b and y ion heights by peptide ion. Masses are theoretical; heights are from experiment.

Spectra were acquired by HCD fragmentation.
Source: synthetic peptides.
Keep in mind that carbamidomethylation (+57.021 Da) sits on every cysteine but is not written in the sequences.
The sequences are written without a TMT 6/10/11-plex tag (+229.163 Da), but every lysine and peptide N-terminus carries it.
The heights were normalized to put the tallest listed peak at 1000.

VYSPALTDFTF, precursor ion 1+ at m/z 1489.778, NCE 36
[267.134, 30] [y2]
[329.239, 1000] [b1]
[492.302, 920] [b2]
[579.334, 930] [b3]
[676.387, 70] [b4]
[747.424, 590] [b5]
[860.508, 190] [b6]
[961.556, 60] [b7]
[1076.583, 280] [b8]
[1223.651, 20] [b9]
[1324.699, 10] [b10]

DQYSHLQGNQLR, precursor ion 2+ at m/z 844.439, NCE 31
[175.119, 530] [y1]
[288.203, 120] [y2]
[345.197, 1000] [b1]
[416.262, 100] [y3]
[473.256, 420] [b2]
[587.326, 360] [y5]
[608.315, 190] [y10++]
[636.319, 310] [b3]
[636.812, 130] [b9++]
[700.841, 220] [b10++]
[715.385, 270] [y6]
[723.351, 390] [b4]
[757.383, 140] [b11++]
[828.469, 310] [y7]
[860.410, 360] [b5]
[965.528, 260] [y8]
[973.494, 270] [b6]
[1052.560, 380] [y9]
[1215.623, 140] [y10]
[1343.682, 170] [y11]

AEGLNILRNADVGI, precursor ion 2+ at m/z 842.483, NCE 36
[301.207, 580] [b1]
[403.219, 10] [y4]
[429.246, 20] [y8++]
[430.250, 630] [b2]
[487.271, 430] [b3]
[599.351, 30] [y11++]
[600.355, 390] [b4]
[698.891, 10] [b11++]
[714.398, 1000] [b5]
[744.400, 140] [y7]
[827.482, 580] [b6]
[857.484, 200] [y8]
[940.567, 240] [b7]
[970.568, 110] [y9]
[1084.611, 150] [y10]
[1197.695, 50] [y11]
[1254.716, 220] [y12]
[1383.759, 90] [y13]
[1396.775, 30] [b11]

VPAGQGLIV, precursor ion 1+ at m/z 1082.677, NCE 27
[231.170, 30] [y2]
[329.239, 1000] [b1]
[426.291, 40] [b2]
[497.328, 180] [b3]
[554.350, 90] [b4]
[586.356, 30] [y6]
[682.409, 200] [b5]
[739.430, 110] [b6]
[754.446, 760] [y8]
[852.514, 250] [b7]
[965.598, 140] [b8]

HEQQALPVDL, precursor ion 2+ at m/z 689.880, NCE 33
[132.102, 10] [y1]
[247.129, 90] [y2]
[346.197, 30] [y3]
[367.229, 50] [b1]
[412.217, 1000] [b5++]
[443.250, 560] [y4]
[468.759, 170] [b6++]
[496.272, 50] [b2]
[517.285, 50] [b7++]
[556.334, 40] [y5]
[624.330, 90] [b3]
[752.389, 100] [b4]
[823.426, 380] [b5]
[936.510, 580] [b6]
[1132.631, 10] [b8]

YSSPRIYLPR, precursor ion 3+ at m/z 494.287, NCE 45
[175.119, 1000] [y1]
[272.172, 540] [y2]
[385.256, 230] [y3]
[393.234, 460] [b1]
[409.256, 30] [y6++]
[410.729, 710] [b5++]
[457.782, 50] [y7++]
[467.271, 140] [b6++]
[480.266, 550] [b2]
[548.319, 710] [y4]
[548.803, 170] [b7++]
[567.298, 720] [b3]
[661.403, 430] [y5]
[664.350, 60] [b4]
[933.536, 40] [b6]
[1096.599, 40] [b7]

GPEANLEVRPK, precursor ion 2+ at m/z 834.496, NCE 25
[287.192, 240] [b1]
[376.276, 40] [y1]
[473.328, 230] [y2]
[513.287, 360] [b3]
[584.324, 110] [b4]
[598.335, 230] [b9++]
[629.430, 100] [y3]
[691.404, 210] [y10++]
[698.367, 90] [b5]
[728.498, 960] [y4]
[811.451, 100] [b6]
[857.541, 110] [y5]
[940.494, 1000] [b7]
[970.625, 90] [y6]
[1039.562, 100] [b8]
[1155.705, 330] [y8]
[1381.800, 240] [y10]

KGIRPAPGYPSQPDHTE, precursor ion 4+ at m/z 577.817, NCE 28
[148.060, 30] [y1]
[249.108, 200] [y2]
[294.218, 10] [b1++]
[299.627, 40] [y5++]
[361.246, 30] [b6+++]
[386.167, 150] [y3]
[393.597, 20] [b7+++]
[412.604, 30] [b8+++]
[455.699, 410] [y8++]
[457.321, 20] [b4++]
[466.959, 680] [b9+++]
[499.310, 120] [b10+++]
[528.320, 340] [b11+++]
[571.007, 490] [b12+++]
[598.247, 420] [y5]
[618.403, 250] [b8++]
[641.700, 410] [b14+++]
[687.386, 80] [b15+++]
[699.935, 1000] [b9++]
[726.305, 20] [y6]
[791.977, 120] [b11++]
[813.337, 100] [y7]
[856.006, 120] [b12++]
[910.390, 150] [y8]
[962.046, 40] [b14++]